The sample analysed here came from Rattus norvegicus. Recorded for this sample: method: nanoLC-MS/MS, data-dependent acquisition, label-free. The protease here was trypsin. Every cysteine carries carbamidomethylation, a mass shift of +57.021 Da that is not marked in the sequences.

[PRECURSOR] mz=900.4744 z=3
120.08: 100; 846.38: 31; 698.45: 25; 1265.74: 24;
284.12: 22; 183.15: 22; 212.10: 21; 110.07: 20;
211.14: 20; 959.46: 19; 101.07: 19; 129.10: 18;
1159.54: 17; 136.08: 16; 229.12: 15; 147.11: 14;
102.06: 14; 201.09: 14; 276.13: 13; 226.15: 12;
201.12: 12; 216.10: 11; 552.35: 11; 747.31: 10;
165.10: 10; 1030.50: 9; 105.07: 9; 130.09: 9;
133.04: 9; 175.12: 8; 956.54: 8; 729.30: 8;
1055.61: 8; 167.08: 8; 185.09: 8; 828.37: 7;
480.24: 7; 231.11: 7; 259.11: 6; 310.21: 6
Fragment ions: 147.11 y1 | 698.45 y6 | 956.54 y8 | 1055.61 y9 | 1265.74 y11 | 747.31 b7 | 846.38 b8 | 959.46 b9 | 1030.50 b10 | 1159.54 b11 | 129.10 y1-H2O | 130.09 y1-NH3 | 729.30 b7-H2O | 828.37 b8-H2O | 183.15 internal-PL-CO | 201.09 internal-AE | 201.12 internal-TV | 211.14 internal-PL | 226.15 internal-PK | 229.12 internal-VE | 276.13 internal-FQ | 310.21 internal-PLV | 552.35 internal-PKNLV | 101.07 imm(Q) | 102.06 imm(E) | 120.08 imm(F) | 133.04 imm(C(cam)) | 136.08 imm(Y)
ID: PPACYGTVLAEFQPLVEEPKNLVK (highly likely)
Chemical formula: C124H195N29O36S; Calculated mass: 2698.4040 Da; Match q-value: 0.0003; From protein: Albumin (Alb, P02770); Location: 390-413; Species: Rattus norvegicus; Cleavage: one end was not made by the enzyme